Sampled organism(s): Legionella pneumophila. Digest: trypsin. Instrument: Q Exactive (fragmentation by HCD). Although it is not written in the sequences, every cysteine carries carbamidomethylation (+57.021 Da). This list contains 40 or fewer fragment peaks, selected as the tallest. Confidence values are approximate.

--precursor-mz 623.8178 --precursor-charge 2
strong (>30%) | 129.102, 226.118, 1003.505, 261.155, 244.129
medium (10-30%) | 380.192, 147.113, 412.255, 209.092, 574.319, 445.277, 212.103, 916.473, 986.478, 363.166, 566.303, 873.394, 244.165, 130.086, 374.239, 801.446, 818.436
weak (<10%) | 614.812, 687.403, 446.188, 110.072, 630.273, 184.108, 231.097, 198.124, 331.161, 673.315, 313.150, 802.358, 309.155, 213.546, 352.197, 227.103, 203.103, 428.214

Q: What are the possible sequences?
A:
1. DKSDNIEAINK (confidence 99%)

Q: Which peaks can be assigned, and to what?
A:
129.102 → y1-H2O
130.086 → y1-NH3
147.113 → y1
226.118 → b2-H2O
227.103 → b2-NH3
244.129 → b2
261.155 → y2
313.150 → b3-H2O
331.161 → b3
374.239 → y3
428.214 → int(NIEA)
445.277 → y4
446.188 → b4
566.303 → y10++
574.319 → y5
614.812 → precursor-H2O++
673.315 → b6
687.403 → y6
801.446 → y7
802.358 → b7
873.394 → b8
916.473 → y8
986.478 → b9
1003.505 → y9

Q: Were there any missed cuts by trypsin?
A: The sequence shows 1: after K2.

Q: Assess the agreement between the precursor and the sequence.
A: The error is +0.8 ppm, given a calculated m/z of 623.8173.

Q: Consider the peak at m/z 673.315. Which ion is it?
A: Peak m/z 673.315 -> b6: the first 6 residues (DKSDNI), charge 1+.